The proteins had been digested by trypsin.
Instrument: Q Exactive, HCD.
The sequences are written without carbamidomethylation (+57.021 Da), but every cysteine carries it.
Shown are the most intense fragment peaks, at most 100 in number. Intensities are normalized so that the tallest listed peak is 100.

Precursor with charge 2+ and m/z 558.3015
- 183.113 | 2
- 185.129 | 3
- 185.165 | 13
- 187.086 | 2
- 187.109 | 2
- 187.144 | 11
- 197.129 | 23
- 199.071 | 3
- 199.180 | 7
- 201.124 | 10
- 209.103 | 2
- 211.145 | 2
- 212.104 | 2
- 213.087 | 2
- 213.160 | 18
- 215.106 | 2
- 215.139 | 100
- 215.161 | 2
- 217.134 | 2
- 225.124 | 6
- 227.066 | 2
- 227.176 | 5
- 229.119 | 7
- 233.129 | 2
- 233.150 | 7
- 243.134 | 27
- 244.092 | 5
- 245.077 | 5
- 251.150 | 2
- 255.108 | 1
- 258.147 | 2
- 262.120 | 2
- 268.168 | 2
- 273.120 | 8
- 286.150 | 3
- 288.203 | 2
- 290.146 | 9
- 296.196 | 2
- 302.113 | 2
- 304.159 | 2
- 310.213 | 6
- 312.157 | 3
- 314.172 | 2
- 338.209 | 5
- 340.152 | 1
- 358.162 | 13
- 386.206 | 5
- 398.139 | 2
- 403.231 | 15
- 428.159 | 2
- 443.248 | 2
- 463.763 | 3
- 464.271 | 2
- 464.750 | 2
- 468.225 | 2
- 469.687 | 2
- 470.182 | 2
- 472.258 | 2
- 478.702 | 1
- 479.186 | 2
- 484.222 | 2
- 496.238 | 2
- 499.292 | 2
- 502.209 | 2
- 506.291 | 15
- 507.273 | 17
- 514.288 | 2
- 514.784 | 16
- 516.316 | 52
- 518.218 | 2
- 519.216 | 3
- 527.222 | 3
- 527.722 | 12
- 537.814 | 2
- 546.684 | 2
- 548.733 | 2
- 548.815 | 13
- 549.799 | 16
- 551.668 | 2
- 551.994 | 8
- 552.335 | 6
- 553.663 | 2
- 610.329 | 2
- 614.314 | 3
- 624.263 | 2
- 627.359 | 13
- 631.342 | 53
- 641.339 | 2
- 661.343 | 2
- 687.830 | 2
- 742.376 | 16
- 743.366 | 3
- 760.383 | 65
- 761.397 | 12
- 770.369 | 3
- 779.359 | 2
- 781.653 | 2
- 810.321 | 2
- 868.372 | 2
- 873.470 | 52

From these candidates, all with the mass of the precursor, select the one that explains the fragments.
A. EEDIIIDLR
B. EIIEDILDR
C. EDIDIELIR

B, sequence EIIEDILDR.

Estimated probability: 0.99
Fragment matches:
199.180,int(II-CO)
201.124,int(DI-CO)
215.139,a2
225.124,b2-H2O
227.066,int(ED-H2O)
227.176,int(II)
229.119,int(DI)
243.134,b2
245.077,int(ED)
273.120,y2-NH3
290.146,y2
338.209,b3-H2O
340.152,int(IED-H2O)
358.162,int(IED)
386.206,y3-NH3
403.231,y3
499.292,y4-NH3
516.316,y4
614.314,y5-NH3
631.342,y5
742.376,y6-H2O
743.366,y6-NH3
760.383,y6
873.470,y7